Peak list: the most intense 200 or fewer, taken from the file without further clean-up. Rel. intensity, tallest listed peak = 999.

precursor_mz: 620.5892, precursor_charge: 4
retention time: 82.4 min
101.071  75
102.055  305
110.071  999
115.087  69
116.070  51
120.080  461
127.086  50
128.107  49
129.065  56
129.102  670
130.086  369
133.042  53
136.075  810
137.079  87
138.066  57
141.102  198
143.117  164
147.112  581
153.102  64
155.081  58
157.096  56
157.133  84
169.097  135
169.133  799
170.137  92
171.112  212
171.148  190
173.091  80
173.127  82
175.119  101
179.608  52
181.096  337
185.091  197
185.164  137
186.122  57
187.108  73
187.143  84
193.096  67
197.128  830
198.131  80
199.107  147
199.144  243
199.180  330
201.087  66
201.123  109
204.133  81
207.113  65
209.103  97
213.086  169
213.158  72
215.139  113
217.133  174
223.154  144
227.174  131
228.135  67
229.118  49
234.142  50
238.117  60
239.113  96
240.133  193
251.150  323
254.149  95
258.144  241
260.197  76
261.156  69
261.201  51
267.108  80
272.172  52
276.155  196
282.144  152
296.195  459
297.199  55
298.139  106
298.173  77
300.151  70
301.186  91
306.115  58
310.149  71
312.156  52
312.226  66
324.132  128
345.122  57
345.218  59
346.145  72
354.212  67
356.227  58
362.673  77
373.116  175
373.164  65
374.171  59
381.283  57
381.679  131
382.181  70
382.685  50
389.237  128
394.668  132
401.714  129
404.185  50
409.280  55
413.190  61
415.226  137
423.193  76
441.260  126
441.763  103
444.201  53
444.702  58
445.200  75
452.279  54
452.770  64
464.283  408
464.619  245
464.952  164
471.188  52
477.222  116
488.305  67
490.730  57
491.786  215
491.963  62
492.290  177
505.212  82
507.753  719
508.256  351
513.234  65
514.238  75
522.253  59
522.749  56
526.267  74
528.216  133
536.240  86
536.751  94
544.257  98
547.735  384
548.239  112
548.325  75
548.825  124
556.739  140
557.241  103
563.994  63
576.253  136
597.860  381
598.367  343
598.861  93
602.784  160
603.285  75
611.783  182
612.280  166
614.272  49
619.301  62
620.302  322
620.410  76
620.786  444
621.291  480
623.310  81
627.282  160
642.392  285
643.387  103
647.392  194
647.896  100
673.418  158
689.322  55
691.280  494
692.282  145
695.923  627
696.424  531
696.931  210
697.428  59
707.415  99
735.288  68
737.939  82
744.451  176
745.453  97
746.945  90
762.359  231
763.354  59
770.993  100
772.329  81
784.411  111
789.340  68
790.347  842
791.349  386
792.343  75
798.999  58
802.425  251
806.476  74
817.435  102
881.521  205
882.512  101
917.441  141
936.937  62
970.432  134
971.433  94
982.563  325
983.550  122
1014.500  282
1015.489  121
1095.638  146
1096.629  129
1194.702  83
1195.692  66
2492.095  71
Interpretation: YGFHADVPTTPVVITHAK(cam)VIEK, probability 70%
Neutral mass: 2478.328 Da
What each peak is:
mz,ion
110.07,immonium H
790.35,b(7)
136.08,immonium Y
129.10,y(1)-18
695.92,y(12)^2
147.11,y(1)
696.42,y(12)^2 13C
691.28,b(6)
120.08,immonium F
296.20,int. PVV
464.28,y(12)^3
791.35,b(7) 13C
597.86,y(10)^2
130.09,y(1)-17
598.37,y(10)^2 13C
982.56,y(8)
102.06,immonium E
464.62,y(12)^3 13C
258.14,y(2)-18
491.79,y(8)^2
696.93,y(12)^2 13C2
881.52,y(7)
276.16,y(2)
647.39,y(11)^2
492.29,y(8)^2 13C
744.45,y(6)
464.95,y(12)^3 13C2
673.42,y(5)
282.14,int. PTT-18
1095.64,y(9)
692.28,b(6) 13C
576.25,b(5)
970.43,b(9)-18
389.24,y(3)
441.26,y(7)^2
477.22,a(4)
441.76,y(7)^2 13C
647.90,y(11)^2 13C
745.45,y(6) 13C
971.43,b(9)-18 13C
137.08,immonium Y 13C
536.24,b(10)-18^2
1194.70,y(10)
505.21,b(4)
737.94,y(13)-17^2
772.33,b(7)-18
298.17,int. VPT
423.19,int. HADV
548.33,y(9)^2
346.15,b(6)^2
310.15,int. THA
300.15,int. PTT
193.10,a(2)
488.31,y(4)
312.23,int. VVI
563.99,y(15)^3
413.19,int. GFHA
697.43,y(12)^2 13C3
444.70,b(8)^2 13C
356.23,int. AK(cam)V
409.28,int. PVVI
297.20,int. PVV 13C
444.20,b(8)^2
312.16,int. DVP

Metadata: The proteins were cleaved with trypsin. The spectra come from Q Exactive, and fragmentation was by HCD.